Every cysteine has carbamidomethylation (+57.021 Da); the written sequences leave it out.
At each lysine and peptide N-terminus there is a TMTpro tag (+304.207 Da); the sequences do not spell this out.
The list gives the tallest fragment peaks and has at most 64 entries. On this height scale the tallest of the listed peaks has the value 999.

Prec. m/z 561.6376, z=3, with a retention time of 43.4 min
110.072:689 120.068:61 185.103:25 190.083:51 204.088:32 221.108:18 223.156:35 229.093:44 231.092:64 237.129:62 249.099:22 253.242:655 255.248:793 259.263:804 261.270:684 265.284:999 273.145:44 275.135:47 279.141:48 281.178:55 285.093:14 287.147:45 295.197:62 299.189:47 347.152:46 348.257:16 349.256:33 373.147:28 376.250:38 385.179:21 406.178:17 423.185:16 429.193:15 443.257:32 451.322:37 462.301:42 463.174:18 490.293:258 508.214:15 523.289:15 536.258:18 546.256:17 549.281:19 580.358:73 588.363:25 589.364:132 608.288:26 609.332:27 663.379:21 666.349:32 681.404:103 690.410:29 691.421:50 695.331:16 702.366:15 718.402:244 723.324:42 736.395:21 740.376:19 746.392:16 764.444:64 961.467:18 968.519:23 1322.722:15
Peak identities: y1 (451.322) | y2 (580.358) | y3 (681.404) | b1 (376.250) | b2 (490.293) | b3 (589.364) | b4 (718.402) | y4-CH4SO (764.444) | b8-NH3^2 (608.288) | a1 (348.257) | a2 (462.301) | a4 (690.410) | imm H (110.072)
Assignment: ANVEHM[+15.9949]TEK
Estimated confidence: 0.99
Calculated mass: 1681.8955 Da; Error: -2.7 ppm; Share of listed intensity explained: 25%; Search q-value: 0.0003

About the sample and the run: Species of origin: Cricetulus griseus. Recorded for this sample: run type: fraction series; strain: CHO-K1 GS; material: cells; extract: tryptic peptides, high pH reversed-phase fraction; fraction: fraction 2. Digestion: trypsin. MS used: timsTOF Pro.